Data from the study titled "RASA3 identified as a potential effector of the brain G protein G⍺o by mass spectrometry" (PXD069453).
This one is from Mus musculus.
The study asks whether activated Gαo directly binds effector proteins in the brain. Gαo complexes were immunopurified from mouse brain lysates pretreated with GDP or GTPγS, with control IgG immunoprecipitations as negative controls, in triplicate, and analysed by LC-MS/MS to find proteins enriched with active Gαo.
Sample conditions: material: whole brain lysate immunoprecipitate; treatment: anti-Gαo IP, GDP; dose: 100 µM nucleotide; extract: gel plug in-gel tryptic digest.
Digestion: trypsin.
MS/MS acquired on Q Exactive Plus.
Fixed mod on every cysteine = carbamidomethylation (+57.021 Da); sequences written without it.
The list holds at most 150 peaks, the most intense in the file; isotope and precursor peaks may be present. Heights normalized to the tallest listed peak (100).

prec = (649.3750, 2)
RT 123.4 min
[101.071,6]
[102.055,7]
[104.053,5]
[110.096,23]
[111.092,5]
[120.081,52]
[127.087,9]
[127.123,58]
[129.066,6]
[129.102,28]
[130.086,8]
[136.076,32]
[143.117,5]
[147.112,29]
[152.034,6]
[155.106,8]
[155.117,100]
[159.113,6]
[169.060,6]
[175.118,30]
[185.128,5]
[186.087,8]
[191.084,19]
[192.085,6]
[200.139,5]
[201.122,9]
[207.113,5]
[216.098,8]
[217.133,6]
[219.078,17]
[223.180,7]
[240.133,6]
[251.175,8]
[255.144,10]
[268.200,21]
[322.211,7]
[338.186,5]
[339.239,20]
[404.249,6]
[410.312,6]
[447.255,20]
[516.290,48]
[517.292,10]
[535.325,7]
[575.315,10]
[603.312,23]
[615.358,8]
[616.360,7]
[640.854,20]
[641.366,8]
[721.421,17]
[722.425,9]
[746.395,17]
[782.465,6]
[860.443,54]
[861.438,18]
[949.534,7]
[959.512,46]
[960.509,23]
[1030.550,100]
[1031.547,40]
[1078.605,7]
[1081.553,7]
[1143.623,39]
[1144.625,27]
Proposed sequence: (+26)-KLAVNMVPFPR (confidence 90%)
Theoretical neutral mass: 1296.7376 Da
Bonds covered: 8 of 10
Precursor neutral mass: 1296.735 Da
Labelled peaks: 155.117 b1; 1030.550 y9; 127.123 a1; 860.443 y7; 120.081 imm F; 516.290 y4; 959.512 y8; 1031.547 y9 isotope; 1143.623 y10; 175.118 y1; 1144.625 y10 isotope; 960.509 y8 isotope; 268.200 b2; 339.239 b3; 640.854 parent-NH3++; 746.395 y6; 255.144 y2-NH3; 517.292 y4 isotope; 251.175 b2-NH3; 615.358 y5; 322.211 b3-NH3; 535.325 b5-NH3; 782.465 b7; 104.053 imm M; 185.128 internal LA